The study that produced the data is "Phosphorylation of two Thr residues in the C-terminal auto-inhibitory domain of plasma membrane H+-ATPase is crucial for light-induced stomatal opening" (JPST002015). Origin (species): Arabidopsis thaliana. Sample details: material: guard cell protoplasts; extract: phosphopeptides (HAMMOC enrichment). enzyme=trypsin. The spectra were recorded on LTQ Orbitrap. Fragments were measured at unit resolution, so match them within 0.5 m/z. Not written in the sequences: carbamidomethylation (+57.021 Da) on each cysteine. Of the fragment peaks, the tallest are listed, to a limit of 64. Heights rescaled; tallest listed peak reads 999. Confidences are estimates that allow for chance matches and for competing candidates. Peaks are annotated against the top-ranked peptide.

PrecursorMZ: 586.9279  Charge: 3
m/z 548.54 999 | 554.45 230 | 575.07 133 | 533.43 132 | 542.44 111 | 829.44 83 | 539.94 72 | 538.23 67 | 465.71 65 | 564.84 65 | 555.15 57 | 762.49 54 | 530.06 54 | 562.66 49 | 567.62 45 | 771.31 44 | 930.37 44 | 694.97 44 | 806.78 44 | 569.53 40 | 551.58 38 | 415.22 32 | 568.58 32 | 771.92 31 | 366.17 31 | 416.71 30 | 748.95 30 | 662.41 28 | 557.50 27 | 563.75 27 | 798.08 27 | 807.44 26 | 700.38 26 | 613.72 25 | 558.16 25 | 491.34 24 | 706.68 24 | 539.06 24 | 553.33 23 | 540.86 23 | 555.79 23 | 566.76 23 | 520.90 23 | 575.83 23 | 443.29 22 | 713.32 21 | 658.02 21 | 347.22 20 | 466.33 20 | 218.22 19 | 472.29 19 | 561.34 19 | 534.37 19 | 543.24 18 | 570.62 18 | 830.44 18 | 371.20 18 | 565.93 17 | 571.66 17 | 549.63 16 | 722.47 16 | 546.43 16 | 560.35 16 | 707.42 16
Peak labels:
  347.22 y3
  533.43 y5
  662.41 y6
  930.37 y8
  465.71 y8 2+
  694.97 y12 2+
  700.38 b6
  829.44 b7
  415.22 b7 2+
  771.31 b13 2+
  416.71 y8-H3PO4 2+
  564.84 b10-H3PO4 2+
  658.02 b12-H3PO4 2+
  554.45 precursor-H3PO4 3+
  534.37 y5 iso1
  830.44 b7 iso1
Shortlist:
* KLETLDET(+79.97)SEGEEAK, low
* KLETLDETS(+79.97)EGEEAK, very low
The peaks do not settle the modification site.
Measured neutral mass: 1757.762 Da